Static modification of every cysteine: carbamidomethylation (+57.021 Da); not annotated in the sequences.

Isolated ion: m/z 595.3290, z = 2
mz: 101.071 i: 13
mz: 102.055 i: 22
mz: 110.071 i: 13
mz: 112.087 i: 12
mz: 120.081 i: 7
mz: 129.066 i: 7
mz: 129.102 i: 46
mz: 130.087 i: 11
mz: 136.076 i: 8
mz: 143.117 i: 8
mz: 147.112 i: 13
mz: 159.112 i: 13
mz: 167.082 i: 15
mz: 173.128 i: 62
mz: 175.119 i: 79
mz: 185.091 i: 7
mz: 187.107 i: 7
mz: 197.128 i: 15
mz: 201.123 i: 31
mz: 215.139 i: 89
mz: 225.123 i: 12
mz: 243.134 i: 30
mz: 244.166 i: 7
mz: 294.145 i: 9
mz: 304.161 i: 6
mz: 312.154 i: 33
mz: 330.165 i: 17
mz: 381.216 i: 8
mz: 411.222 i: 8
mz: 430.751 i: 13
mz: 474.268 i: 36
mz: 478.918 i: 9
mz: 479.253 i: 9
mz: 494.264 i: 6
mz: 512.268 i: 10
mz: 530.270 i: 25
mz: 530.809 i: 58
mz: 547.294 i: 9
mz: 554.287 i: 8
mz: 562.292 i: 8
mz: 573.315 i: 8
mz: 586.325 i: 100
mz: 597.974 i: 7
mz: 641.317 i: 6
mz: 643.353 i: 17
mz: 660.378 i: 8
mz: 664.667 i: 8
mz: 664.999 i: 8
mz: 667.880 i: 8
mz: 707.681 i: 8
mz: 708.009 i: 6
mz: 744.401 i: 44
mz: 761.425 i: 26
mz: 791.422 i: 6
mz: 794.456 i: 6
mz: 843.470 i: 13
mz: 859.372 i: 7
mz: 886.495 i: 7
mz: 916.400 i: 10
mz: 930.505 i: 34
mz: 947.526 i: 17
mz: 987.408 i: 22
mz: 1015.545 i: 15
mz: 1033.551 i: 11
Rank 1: ELSVTISRER [near certain, 99%]
Molecular formula: C49H88N16O18 | Calculated mass: 1188.6463 Da | Mass error: -2.4 ppm | Intensity explained: 72% | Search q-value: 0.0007 | Taxon: Mus musculus
Peak identities:
mz: 101.071 i: 13 annotation: ?
mz: 102.055 i: 22 annotation: a1
mz: 110.071 i: 13 annotation: ?
mz: 112.087 i: 12 annotation: Imm-R-NH3
mz: 120.081 i: 7 annotation: ?
mz: 129.066 i: 7 annotation: ?
mz: 129.102 i: 46 annotation: ?
mz: 130.087 i: 11 annotation: ?
mz: 136.076 i: 8 annotation: ?
mz: 143.117 i: 8 annotation: ?
mz: 147.112 i: 13 annotation: ?
mz: 159.112 i: 13 annotation: internal-SV-CO
mz: 167.082 i: 15 annotation: ?
mz: 173.128 i: 62 annotation: internal-LS-CO
mz: 175.119 i: 79 annotation: y1
mz: 185.091 i: 7 annotation: ?
mz: 187.107 i: 7 annotation: internal-SV
mz: 197.128 i: 15 annotation: ?
mz: 201.123 i: 31 annotation: internal-LS
mz: 215.139 i: 89 annotation: a2
mz: 225.123 i: 12 annotation: b2-H2O
mz: 243.134 i: 30 annotation: b2
mz: 244.166 i: 7 annotation: ?
mz: 294.145 i: 9 annotation: ?
mz: 304.161 i: 6 annotation: y2
mz: 312.154 i: 33 annotation: b3-H2O
mz: 330.165 i: 17 annotation: b3
mz: 381.216 i: 8 annotation: y6^2
mz: 411.222 i: 8 annotation: b4-H2O
mz: 430.751 i: 13 annotation: y7^2
mz: 474.268 i: 36 annotation: y8^2
mz: 478.918 i: 9 annotation: ?
mz: 479.253 i: 9 annotation: ?
mz: 494.264 i: 6 annotation: ?
mz: 512.268 i: 10 annotation: b5-H2O
mz: 530.270 i: 25 annotation: y4-NH3
mz: 530.809 i: 58 annotation: y9^2
mz: 547.294 i: 9 annotation: y4
mz: 554.287 i: 8 annotation: ?
mz: 562.292 i: 8 annotation: ?
mz: 573.315 i: 8 annotation: ?
mz: 586.325 i: 100 annotation: precursor-H2O^2
mz: 597.974 i: 7 annotation: ?
mz: 641.317 i: 6 annotation: ?
mz: 643.353 i: 17 annotation: y5-NH3
mz: 660.378 i: 8 annotation: y5
mz: 664.667 i: 8 annotation: ?
mz: 664.999 i: 8 annotation: ?
mz: 667.880 i: 8 annotation: ?
mz: 707.681 i: 8 annotation: ?
mz: 708.009 i: 6 annotation: ?
mz: 744.401 i: 44 annotation: y6-NH3
mz: 761.425 i: 26 annotation: y6
mz: 791.422 i: 6 annotation: ?
mz: 794.456 i: 6 annotation: ?
mz: 843.470 i: 13 annotation: y7-NH3
mz: 859.372 i: 7 annotation: ?
mz: 886.495 i: 7 annotation: b8
mz: 916.400 i: 10 annotation: ?
mz: 930.505 i: 34 annotation: y8-NH3
mz: 947.526 i: 17 annotation: y8
mz: 987.408 i: 22 annotation: ?
mz: 1015.545 i: 15 annotation: b9
mz: 1033.551 i: 11 annotation: ?

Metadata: The material is from Mus musculus. Digested with trypsin. Mass spectrometer used: Q Exactive.